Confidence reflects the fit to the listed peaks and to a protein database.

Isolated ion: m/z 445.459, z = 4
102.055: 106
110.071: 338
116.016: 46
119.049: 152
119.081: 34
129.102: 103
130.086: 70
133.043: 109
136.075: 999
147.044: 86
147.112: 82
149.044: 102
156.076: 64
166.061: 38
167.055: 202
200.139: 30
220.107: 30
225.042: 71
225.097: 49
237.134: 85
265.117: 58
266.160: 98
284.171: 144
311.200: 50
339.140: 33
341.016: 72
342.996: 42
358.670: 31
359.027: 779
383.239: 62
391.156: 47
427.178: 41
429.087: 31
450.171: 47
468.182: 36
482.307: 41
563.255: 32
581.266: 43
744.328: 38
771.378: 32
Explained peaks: 147.112: y1; 284.171: y2; 383.239: y3; 482.307: y4; 771.378: y6; 744.328: b6; 129.102: y1-H2O; 130.086: y1-NH3; 266.160: y2-H2O; 265.117: a2; 225.097: internal SH; 237.134: internal VH; 339.140: internal SHN; 468.182: internal ESHN; 102.055: imm E; 110.071: imm H; 133.043: imm C(cam); 136.075: imm Y
Likeliest peptide: YESHNLYTC[+57.0215]EVVHK
Confidence in the match: 0.90
Molecular formula: C78H115N21O25S
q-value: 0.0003
Peptide ends: one end was not made by the enzyme
Stretches of unproven order: Y1-L6, Y7-T8, C9-E10

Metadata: The sample derives from Rattus norvegicus. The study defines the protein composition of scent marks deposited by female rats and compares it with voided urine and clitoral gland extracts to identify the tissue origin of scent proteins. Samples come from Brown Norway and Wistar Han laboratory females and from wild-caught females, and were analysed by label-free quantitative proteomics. Conditions of this sample: method: nanoLC-MS/MS, data-dependent acquisition, label-free. The digestion used trypsin.